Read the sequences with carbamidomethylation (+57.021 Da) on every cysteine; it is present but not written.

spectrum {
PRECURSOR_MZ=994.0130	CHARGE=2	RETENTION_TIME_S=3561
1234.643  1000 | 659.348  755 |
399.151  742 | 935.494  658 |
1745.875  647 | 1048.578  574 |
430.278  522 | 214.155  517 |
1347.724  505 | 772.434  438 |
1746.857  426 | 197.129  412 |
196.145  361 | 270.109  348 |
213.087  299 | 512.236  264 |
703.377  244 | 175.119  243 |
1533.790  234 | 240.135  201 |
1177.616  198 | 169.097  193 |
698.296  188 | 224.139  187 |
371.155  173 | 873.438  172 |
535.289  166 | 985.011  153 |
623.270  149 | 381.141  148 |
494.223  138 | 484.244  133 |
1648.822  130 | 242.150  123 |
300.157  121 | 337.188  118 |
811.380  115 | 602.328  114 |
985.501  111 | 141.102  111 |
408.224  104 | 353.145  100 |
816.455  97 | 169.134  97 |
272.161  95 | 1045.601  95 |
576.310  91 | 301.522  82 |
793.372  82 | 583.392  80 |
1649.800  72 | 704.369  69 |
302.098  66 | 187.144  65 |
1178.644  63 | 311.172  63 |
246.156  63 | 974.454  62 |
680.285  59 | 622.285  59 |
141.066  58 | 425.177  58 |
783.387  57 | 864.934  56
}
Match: QLPDGELGELYIGGDALAR
ID confidence: very strong
Modified residues: none
Chemical formula: C87H139N23O30
Precursor error: +2.8 ppm
Intensity explained: 68%
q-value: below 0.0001
Marked peaks: 175.119 [y1]; 213.087 [internal PD]; 214.155 [a2]; 224.139 [b2-H2O]; 242.150 [b2]; 246.156 [y2]; 270.109 [internal PDG]; 300.157 [internal GEL]; 302.098 [internal DGE]; 399.151 [internal PDGE]; 430.278 [y4]; 494.223 [b5-NH3]; 512.236 [internal PDGEL]; 602.328 [y6]; 622.285 [b6-H2O]; 623.270 [b6-NH3]; 659.348 [y7]; 772.434 [y8]; 793.372 [b8-NH3]; 864.934 [y17-NH3^2]; 873.438 [y17^2]; 935.494 [y9]; 985.011 [p-H2O^2]; 985.501 [p-NH3^2]; 1048.578 [y10]; 1177.616 [y11]; 1234.643 [y12]; 1347.724 [y13]; 1533.790 [y15]; 1648.822 [y16]; 1745.875 [y17]

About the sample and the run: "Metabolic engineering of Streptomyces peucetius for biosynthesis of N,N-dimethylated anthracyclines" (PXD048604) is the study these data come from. The analysed material came from Streptomyces peucetius subsp. caesius. Proteolysis was carried out with trypsin. Tandem mass spectra were obtained on Q Exactive HF by means of HCD fragmentation.